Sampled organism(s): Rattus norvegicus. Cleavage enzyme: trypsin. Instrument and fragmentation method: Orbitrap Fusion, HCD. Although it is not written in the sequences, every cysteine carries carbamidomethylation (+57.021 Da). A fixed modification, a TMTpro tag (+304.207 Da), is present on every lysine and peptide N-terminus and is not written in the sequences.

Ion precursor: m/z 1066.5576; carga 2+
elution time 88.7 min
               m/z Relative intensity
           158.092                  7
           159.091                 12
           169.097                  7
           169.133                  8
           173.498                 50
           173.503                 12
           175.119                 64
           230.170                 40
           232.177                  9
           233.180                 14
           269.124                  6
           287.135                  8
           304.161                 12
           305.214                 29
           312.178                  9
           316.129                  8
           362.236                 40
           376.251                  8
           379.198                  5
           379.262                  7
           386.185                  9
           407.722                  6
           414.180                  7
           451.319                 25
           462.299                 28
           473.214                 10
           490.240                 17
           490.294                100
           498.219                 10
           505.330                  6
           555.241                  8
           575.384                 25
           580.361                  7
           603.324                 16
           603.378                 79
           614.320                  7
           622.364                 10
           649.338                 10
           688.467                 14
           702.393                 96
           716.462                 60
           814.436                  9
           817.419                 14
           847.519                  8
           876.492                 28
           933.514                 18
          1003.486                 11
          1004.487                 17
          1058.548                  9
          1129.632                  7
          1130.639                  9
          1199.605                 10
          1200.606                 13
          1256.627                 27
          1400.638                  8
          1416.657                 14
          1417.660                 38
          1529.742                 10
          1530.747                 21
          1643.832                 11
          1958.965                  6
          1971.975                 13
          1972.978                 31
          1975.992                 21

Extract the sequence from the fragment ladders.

The precursor, m/z 1066.5576 with charge state 2+, has neutral mass 2131.101 Da.

The y ladder begins at 19.018 (water plus a proton) and is read from the C-terminus:
y1 175.119: +156.101 = R
y2 304.161: +129.042 = E
y3 490.240: +186.079 = W
y4 603.324: +113.084 = L/I
y5 702.393: +99.069 = V
y6 817.419: +115.026 = D
y ion 1003.486: +186.067 = possibly W, or A + D, or E + G
y ion 1199.605: +196.119 = possibly P + V
y ion 1256.627: +57.022 = G
y ion 1416.657: +160.030 = C(+57.02)
y ion 1529.742: +113.085 = L/I
MH+ minus the last y ion: 602.37 = an unresolved gap

b-ion series, N-terminus onward, starting at 1.007 (a proton):
b1 362.236: +361.229 = G with the terminal +304.21
b2 490.294: +128.058 = Q
b3 603.378: +113.084 = L/I
b4 716.462: +113.084 = L/I
b5 876.492: +160.030 = C(+57.02)
b6 933.514: +57.022 = G
b8 1129.632: +196.118 = possibly P + V

These singly charged ions give only part of the sequence: GQLLCG[gap 196.118][gap 186.067]DVLWER. L = Leu or Ile.

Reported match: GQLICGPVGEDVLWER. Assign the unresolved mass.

196.118: PV, 196.121 by calculation
186.067: GE, 186.064 by calculation
Whole peptide: calculated 2131.106 Da, measured 2131.101.

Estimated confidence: firm
What each peak is: 175.119 [y1+]; 304.161 [y2+]; 490.240 [y3+]; 603.324 [y4+]; 702.393 [y5+]; 817.419 [y6+]; 1003.486 [y8+]; 1199.605 [y10+]; 1256.627 [y11+]; 1416.657 [y12+]; 1529.742 [y13+]; 362.236 [b1+]; 490.294 [b2+]; 603.378 [b3+]; 716.462 [b4+]; 876.492 [b5+]; 933.514 [b6+]; 1129.632 [b8+]; 158.092 [y1-NH3+]; 287.135 [y2-NH3+]; 473.214 [y3-NH3+]; 462.299 [a2+]; 575.384 [a3+]; 688.467 [a4+]; 316.129 [internal-WE]; 414.180 [internal-CGPV]; 498.219 [internal-PVGED]; 159.091 [imm. W]; 305.214 [cleaved tag]; 1130.639 [b8+ M+1]; 1200.606 [y10+ M+1]